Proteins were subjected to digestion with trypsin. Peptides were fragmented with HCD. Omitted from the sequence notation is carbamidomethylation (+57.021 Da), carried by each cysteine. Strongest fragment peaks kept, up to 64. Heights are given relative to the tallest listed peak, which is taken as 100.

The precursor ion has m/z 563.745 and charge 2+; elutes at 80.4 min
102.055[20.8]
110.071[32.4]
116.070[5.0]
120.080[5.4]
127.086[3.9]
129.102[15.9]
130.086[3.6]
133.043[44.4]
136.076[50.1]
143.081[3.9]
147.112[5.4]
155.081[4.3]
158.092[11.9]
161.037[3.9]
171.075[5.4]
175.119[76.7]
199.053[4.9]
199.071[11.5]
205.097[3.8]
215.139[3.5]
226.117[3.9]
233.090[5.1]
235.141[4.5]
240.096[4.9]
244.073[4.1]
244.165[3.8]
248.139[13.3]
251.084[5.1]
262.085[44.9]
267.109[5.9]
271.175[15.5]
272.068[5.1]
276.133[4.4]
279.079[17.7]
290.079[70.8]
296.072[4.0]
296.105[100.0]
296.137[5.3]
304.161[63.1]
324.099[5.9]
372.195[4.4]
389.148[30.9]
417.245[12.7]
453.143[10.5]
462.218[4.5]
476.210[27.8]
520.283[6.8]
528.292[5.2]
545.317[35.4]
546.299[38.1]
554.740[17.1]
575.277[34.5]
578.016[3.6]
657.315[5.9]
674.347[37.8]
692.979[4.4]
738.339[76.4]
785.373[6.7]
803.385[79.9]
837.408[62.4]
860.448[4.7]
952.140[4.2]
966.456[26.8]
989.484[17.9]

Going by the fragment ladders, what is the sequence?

The precursor ion at m/z 563.745 carries charge 2+, so its neutral mass is 1125.475 Da.

y series, C-terminal end first, starting from the mass of water plus a proton (19.018):
y1 175.119: +156.101 = R
y2 304.161: +129.042 = E
y3 417.245: +113.084 = L/I
y5 674.347: +257.102 = a gap that may be A + W, or C(+57.02) + P, or E + Q (this step gives no order)
y6 803.385: +129.038 = E
y7 966.456: +163.071 = Y
MH+ - last y ion: 160.03 = C(+57.02)

b series, read from the N-terminus, starting from a proton (1.007):
b2 324.099: +323.092 = a gap that may be C(+57.02) + Y (this step gives no order)
b3 453.143: +129.044 = E

Combined: CYE(257.102 Da)LER. These steps give only the mass of each gap. Read L as L or I.

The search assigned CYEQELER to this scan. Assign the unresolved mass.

Gap 257.102 -> QE (257.101)
Calculated mass 1125.476 Da; observed 1125.475 Da.

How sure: near certain, 99%
Assigned peaks:
296.105,a2
803.385,y6
175.119,y1
304.161,y2
136.076,Imm-Y
133.043,a1
674.347,y5
966.456,y7
102.055,Imm-E
554.740,p-H2O^2
417.245,y3
158.092,y1-NH3
453.143,b3
785.373,y6-H2O
657.315,y5-NH3
324.099,b2